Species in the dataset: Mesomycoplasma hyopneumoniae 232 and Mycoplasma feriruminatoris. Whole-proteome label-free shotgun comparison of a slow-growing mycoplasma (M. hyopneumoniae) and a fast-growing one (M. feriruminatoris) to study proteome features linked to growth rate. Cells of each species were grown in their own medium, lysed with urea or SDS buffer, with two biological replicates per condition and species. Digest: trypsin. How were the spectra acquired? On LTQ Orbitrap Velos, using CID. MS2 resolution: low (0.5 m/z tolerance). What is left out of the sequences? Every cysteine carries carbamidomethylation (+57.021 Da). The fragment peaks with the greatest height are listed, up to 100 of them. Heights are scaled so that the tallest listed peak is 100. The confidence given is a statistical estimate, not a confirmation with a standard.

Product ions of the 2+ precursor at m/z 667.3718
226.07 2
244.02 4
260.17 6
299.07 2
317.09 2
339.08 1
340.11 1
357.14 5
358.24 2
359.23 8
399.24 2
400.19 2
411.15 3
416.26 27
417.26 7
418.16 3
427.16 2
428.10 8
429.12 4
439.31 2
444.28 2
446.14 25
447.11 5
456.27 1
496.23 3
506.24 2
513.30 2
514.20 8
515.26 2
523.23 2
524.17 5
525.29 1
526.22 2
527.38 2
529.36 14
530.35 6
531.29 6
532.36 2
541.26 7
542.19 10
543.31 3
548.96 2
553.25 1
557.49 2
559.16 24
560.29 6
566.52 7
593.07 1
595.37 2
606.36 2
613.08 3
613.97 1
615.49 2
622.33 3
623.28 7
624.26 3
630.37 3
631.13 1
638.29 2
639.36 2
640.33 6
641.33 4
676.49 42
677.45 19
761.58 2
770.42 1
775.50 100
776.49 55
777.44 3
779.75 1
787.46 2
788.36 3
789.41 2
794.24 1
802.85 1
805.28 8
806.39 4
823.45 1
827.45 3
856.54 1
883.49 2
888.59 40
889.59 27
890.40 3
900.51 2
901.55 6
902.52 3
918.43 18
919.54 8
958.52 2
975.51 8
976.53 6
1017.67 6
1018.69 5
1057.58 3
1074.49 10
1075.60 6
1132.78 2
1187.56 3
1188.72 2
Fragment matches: 260.17 (y2); 359.23 (y3); 416.26 (y4); 529.36 (y5); 676.49 (y6); 775.50 (y7); 888.59 (y8); 1017.67 (y9); 317.09 (b3); 446.14 (b4); 559.16 (b5); 805.28 (b7); 918.43 (b8); 975.51 (b9); 1074.49 (b10); 1187.56 (b11); 399.24 (y4-NH3); 428.10 (b4-H2O); 541.26 (b5-H2O); 542.19 (b5-NH3); 640.33 (b6-H2O); 788.36 (b7-NH3); 900.51 (b8-H2O); 1057.58 (b10-NH3); 417.26 (y4 iso1); 447.11 (b4 iso1); 530.35 (y5 iso1); 543.31 (b5-NH3 iso1); 560.29 (b5 iso1); 677.45 (y6 iso1); 776.49 (y7 iso1); 789.41 (b7-NH3 iso1); 806.39 (b7 iso1); 889.59 (y8 iso1); 919.54 (b8 iso1); 976.53 (b9 iso1); 1018.69 (y9 iso1); 1075.60 (b10 iso1); 1188.72 (b11 iso1)
ID: DSNEIVFIGVLK, probability 0.99
Modifications: none
Elemental formula: C61H100N14O19
Theoretical neutral mass: 1332.7289 Da
Explained intensity: 77%
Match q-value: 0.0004
Protein's organism: Mesomycoplasma hyopneumoniae
Measured neutral mass: 1332.729 Da